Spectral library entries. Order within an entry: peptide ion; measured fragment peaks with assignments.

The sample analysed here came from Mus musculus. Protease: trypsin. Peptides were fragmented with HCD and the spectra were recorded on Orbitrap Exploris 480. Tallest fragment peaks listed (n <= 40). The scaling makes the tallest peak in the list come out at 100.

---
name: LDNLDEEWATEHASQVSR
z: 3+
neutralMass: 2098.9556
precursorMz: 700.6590
x: [159.09,175.12,200.14,201.12,228.13,229.12,233.09,250.12,261.09,278.11,343.16,346.18,391.20,409.18,459.26,576.31,636.31,647.35,743.41,784.41,815.39,822.87,823.37,831.42,832.43,833.42,878.42,895.42,896.42,914.49,928.46,944.50,945.50,1008.50,1009.51,1014.50,1058.60,1085.53,1122.59,1123.58]
rel: [6,7,9,7,6,7,12,8,11,100,8,10,20,11,7,8,8,9,7,14,8,8,9,15,21,7,7,27,45,7,8,10,16,14,38,9,8,13,13,6]
assignment: ["Imm-W","y1",null,"a2",null,"b2",null,null,null,null,"b3",null,null,null,null,"y5","y11^2","y6",null,"y7",null,"y14^2","y14^2 iso1",null,null,null,null,null,"y8-17",null,null,null,null,null,null,"y9",null,"y10",null,null]
Probability correct: 99%